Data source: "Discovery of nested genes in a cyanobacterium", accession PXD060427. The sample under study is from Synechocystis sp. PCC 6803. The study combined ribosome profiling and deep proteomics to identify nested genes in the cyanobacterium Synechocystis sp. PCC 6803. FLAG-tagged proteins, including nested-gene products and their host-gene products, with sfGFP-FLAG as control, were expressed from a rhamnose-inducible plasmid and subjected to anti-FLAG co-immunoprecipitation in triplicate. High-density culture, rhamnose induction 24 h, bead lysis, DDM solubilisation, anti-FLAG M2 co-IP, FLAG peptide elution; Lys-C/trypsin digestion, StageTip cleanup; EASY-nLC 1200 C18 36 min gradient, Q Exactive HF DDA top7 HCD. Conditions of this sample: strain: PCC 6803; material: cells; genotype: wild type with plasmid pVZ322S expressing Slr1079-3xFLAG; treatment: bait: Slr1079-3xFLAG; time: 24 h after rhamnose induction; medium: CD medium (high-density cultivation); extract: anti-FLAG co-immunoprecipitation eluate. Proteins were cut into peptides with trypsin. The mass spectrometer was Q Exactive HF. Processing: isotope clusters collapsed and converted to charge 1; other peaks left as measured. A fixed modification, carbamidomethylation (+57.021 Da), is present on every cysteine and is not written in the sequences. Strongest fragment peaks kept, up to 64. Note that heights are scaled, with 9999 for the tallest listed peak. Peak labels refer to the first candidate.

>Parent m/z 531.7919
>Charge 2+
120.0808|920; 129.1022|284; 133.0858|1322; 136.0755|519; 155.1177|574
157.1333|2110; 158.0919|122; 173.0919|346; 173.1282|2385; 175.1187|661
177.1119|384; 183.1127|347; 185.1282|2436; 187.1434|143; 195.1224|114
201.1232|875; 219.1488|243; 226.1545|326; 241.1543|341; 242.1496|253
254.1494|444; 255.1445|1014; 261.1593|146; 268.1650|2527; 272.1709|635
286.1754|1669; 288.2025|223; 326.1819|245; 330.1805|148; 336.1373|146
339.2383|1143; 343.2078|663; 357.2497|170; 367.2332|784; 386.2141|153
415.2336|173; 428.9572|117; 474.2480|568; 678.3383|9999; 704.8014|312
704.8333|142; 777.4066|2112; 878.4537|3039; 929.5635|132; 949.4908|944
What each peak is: 175.1187 = y1, 272.1709 = y2, 343.2078 = y3, 474.2480 = y4, 678.3383 = y6, 777.4066 = y7, 878.4537 = y8, 949.4908 = y9, 185.1282 = b2, 286.1754 = b3, 158.0919 = y1-NH3, 255.1445 = y2-NH3, 326.1819 = y3-NH3, 268.1650 = b3-H2O, 367.2332 = b4-H2O, 157.1333 = a2, 173.0919 = int. AT, 173.1282 = int. TV-CO, 183.1127 = int. TV-H2O, 201.1232 = int. TV, 336.1373 = int. FGM, 120.0808 = imm. F
Top candidate: LATVFGMAPR [near certain]
PTMs: none
Chemical formula: C48H79N13O12S
Calculated monoisotopic mass: 1061.5692 Da
Explained intensity: 82%
From protein: HrEpiB (sll0576, P74729)
Position in protein: 166-175
Organism: Synechocystis sp.
Precursor neutral mass: 1061.569 Da